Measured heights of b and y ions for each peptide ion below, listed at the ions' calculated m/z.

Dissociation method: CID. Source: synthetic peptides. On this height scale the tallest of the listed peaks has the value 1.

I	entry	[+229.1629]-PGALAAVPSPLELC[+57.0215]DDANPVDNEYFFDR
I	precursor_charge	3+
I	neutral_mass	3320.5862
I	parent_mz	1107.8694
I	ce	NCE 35
# Peak m/z	Abund	Ion
384.244	0.010	b2
437.214	0.080	y3
455.282	0.040	b3
553.233	0.010	y8(2+)
568.366	0.050	b4
584.283	0.160	y4
602.767	0.040	y9(2+)
639.403	0.070	b5
651.293	0.030	y10(2+)
708.315	0.030	y11(2+)
710.440	0.290	b6
743.833	0.050	y12(2+)
747.346	0.150	y5
801.347	0.020	y13(2+)
809.508	1.000	b7
876.389	0.050	y6
906.561	0.030	b8
938.876	0.060	y15(2+)
990.432	0.170	y7
993.593	0.200	b9
995.418	0.060	y16(2+)
1059.939	0.120	y17(2+)
1090.646	0.130	b10
1165.008	0.060	y19(2+)
1203.730	0.110	b11
1204.527	0.060	y9
1208.524	0.020	y20(2+)
1257.050	0.180	y21(2+)
1301.580	0.390	y10
1306.584	0.060	y22(2+)
1332.772	0.070	b12
1342.103	0.030	y23(2+)
1377.621	0.060	y24(2+)
1415.623	0.130	y11
1445.857	0.080	b13
1486.660	0.020	y12
1498.193	0.030	y27(2+)
1601.687	0.030	y13
1720.914	0.020	b15
1876.744	0.010	y15

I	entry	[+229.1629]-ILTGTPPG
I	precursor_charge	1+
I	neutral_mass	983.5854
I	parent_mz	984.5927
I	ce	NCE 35
# Peak m/z	Abund	Ion
343.254	0.050	b1
456.338	0.070	b2
557.386	0.060	b3
614.407	0.100	b4
642.346	0.240	y7
715.455	1.000	b5

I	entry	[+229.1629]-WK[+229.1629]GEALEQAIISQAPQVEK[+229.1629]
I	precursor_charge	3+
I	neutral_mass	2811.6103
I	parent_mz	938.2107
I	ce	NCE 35
# Peak m/z	Abund	Ion
376.276	0.050	y1
415.768	0.030	b3(2+)
416.250	0.010	b1
505.318	0.050	y2
572.350	0.010	b6(2+)
604.387	0.030	y3
614.859	0.010	y9(2+)
636.871	0.040	b7(2+)
671.401	0.010	y10(2+)
700.901	0.060	b8(2+)
732.445	0.020	y4
736.419	0.330	b9(2+)
773.507	0.020	b2
792.961	0.520	b10(2+)
829.498	0.660	y5
830.529	0.220	b3
835.470	0.010	y13(2+)
849.503	0.500	b11(2+)
893.019	0.170	b12(2+)
900.535	0.220	y6
957.048	0.240	b13(2+)
959.571	0.010	b4
992.567	1.000	b14(2+)
1028.594	0.050	y7
1030.609	0.010	b5
1105.123	0.020	b16(2+)
1115.626	0.150	y8
1143.693	0.010	b6
1154.657	0.060	b17(2+)
1219.178	0.030	b18(2+)
1228.710	0.080	y9
1272.735	0.020	b7
1341.794	0.020	y10
1471.831	0.010	b9
1584.915	0.020	b10
1697.999	0.020	b11
1984.127	0.010	b14

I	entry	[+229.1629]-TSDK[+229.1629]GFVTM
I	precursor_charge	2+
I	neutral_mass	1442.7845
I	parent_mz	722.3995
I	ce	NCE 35
# Peak m/z	Abund	Ion
331.218	0.040	b1
418.250	0.020	b2
445.771	0.070	b4(2+)
474.282	0.070	b5(2+)
533.277	0.870	b3
547.816	0.810	b6(2+)
557.294	0.030	y8(2+)
597.350	1.000	b7(2+)
647.874	0.400	b8(2+)
890.535	0.010	b4
911.522	0.620	y6
947.556	0.010	b5
1026.549	0.030	y7
1094.625	0.040	b6
1113.581	0.090	y8
1193.693	0.030	b7

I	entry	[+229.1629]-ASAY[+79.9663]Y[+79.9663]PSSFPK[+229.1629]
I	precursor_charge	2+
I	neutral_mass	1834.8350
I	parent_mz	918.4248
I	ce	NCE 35
# Peak m/z	Abund	Ion
301.207	0.100	b1
376.276	0.150	y1
388.239	0.090	b2
459.276	0.100	b3
473.328	1.000	y2
620.397	0.210	y3
689.290	0.080	y8(2+)
702.306	0.090	b4
707.429	0.140	y4
794.461	0.020	y5
891.514	0.560	y6
945.336	0.220	b5
1042.389	0.020	b6
1129.421	0.030	b7
1134.543	0.040	y7
1216.453	0.010	b8
1363.521	0.080	b9
1377.573	0.060	y8
1448.610	0.050	y9
1460.574	0.020	b10
1535.642	0.080	y10

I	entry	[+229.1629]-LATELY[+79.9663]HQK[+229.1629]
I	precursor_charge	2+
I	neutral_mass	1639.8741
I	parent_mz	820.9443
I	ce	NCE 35
# Peak m/z	Abund	Ion
343.254	0.270	b1
376.276	0.450	y1
414.291	0.320	b2
499.257	0.050	y5(2+)
504.334	0.400	y2
515.339	0.220	b3
569.281	0.030	b7(2+)
614.302	0.010	y7(2+)
633.310	0.020	b8(2+)
641.393	0.260	y3
644.382	0.410	b4
649.821	0.020	y8(2+)
757.466	1.000	b5
884.423	0.240	y4
997.507	0.260	y5
1000.495	0.170	b6
1126.550	0.050	y6
1137.554	0.340	b7
1227.597	0.180	y7
1265.613	0.280	b8
1298.634	0.250	y8

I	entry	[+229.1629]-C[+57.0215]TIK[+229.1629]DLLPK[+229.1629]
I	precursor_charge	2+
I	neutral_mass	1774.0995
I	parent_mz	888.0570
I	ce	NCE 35
# Peak m/z	Abund	Ion
376.276	0.110	y1
390.201	0.030	b1
473.328	1.000	y2
491.249	0.040	b2
538.812	0.230	b5(2+)
586.413	0.120	y3
595.354	0.090	b6(2+)
604.333	0.040	b3
642.936	0.040	y7(2+)
651.896	0.150	b7(2+)
693.460	0.050	y8(2+)
699.497	0.400	y4
700.423	0.130	b8(2+)
814.524	0.080	y5
961.591	0.100	b4
1076.617	0.730	b5
1171.781	0.070	y6
1189.702	0.260	b6
1284.865	0.030	y7
1302.786	0.740	b7
1385.913	0.030	y8
1399.838	0.010	b8

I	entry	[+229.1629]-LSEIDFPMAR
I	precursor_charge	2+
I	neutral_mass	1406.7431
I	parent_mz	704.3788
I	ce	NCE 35
# Peak m/z	Abund	Ion
343.254	0.050	b1
377.197	0.060	y3
430.286	0.030	b2
474.249	0.050	y4
489.739	0.040	y8(2+)
559.329	0.070	b3
621.318	1.000	y5
672.413	0.080	b4
736.345	0.020	y6
787.440	0.940	b5
849.429	0.030	y7
934.508	0.090	b6
978.471	0.040	y8
1031.561	0.070	b7
1065.503	0.070	y9
1162.602	0.030	b8
1233.639	0.040	b9

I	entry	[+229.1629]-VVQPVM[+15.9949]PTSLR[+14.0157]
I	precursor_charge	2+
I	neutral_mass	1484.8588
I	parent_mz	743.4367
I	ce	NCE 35
# Peak m/z	Abund	Ion
302.219	0.050	y2
329.239	0.350	b1
367.697	0.020	y6(2+)
389.251	0.060	y3
428.307	0.390	b2
465.758	0.090	y8(2+)
490.298	0.050	y4
529.787	0.050	y9(2+)
556.366	0.760	b3
579.321	0.050	y10(2+)
587.351	0.210	y5
653.418	0.060	b4
734.387	1.000	y6
752.487	0.130	b5
833.455	0.040	y7
899.522	0.320	b6
930.508	0.590	y8
996.575	0.040	b7
1058.566	0.210	y9
1097.623	0.090	b8
1157.635	0.430	y10
1184.655	0.030	b9
1297.739	0.190	b10

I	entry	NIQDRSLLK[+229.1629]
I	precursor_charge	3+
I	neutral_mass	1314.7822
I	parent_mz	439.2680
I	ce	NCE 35
# Peak m/z	Abund	Ion
228.134	0.080	b2
245.184	0.040	y2(2+)
356.193	0.020	b3
357.680	0.030	b6(2+)
376.276	0.190	y1
414.222	0.190	b7(2+)
423.292	0.060	y5(2+)
471.220	0.140	b4
480.806	0.110	y6(2+)
489.360	0.230	y2
544.835	1.000	y7(2+)
601.377	0.010	y8(2+)
602.444	0.020	y3
714.353	0.020	b6
827.437	0.030	b7